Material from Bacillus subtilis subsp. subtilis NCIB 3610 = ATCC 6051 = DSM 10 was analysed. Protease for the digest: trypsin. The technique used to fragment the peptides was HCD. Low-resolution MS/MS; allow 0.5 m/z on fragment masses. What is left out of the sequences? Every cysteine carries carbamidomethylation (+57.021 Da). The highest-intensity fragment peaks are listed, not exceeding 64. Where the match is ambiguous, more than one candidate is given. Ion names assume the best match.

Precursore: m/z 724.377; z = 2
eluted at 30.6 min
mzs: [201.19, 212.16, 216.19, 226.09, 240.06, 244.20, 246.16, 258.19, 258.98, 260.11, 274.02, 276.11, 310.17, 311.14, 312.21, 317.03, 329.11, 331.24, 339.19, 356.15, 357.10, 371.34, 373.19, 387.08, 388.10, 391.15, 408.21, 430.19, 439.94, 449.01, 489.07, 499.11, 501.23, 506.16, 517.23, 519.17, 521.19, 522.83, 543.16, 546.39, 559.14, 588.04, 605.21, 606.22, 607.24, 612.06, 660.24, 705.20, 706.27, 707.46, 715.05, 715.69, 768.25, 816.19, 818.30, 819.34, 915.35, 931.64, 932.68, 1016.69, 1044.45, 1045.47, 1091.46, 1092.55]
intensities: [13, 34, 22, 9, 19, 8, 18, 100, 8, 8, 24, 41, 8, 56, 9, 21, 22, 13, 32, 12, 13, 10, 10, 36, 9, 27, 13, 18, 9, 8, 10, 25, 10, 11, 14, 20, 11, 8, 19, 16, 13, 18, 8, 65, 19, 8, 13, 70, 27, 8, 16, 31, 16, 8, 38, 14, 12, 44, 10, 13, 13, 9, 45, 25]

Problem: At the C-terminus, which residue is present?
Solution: K (lysine).

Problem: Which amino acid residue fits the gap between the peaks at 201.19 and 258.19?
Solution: The gap comes to 57.00. The residue that fits is glycine (G), residue mass 57.02.

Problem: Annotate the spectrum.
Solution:
276.11  y2
391.15  y3
519.17  y4
606.22  y5
705.20  y6
818.30  y7
931.64  y8
1091.46  y9
546.39  y9²⁺
201.19  b2
258.19  b3
357.10  b4
517.23  b5
501.23  y4-H2O
240.06  b3-H2O
339.19  b4-H2O
499.11  b5-H2O
329.11  a4
489.07  a5
715.69  prec-H2O²⁺
607.24  y5 iso1
706.27  y6 iso1
819.34  y7 iso1
932.68  y8 iso1
1092.55  y9 iso1

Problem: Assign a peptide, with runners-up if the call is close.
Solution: EAGVCLIVSKDEK 0.99

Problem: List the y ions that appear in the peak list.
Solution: y2, y3, y4, y5, y6, y7, y8 and y9.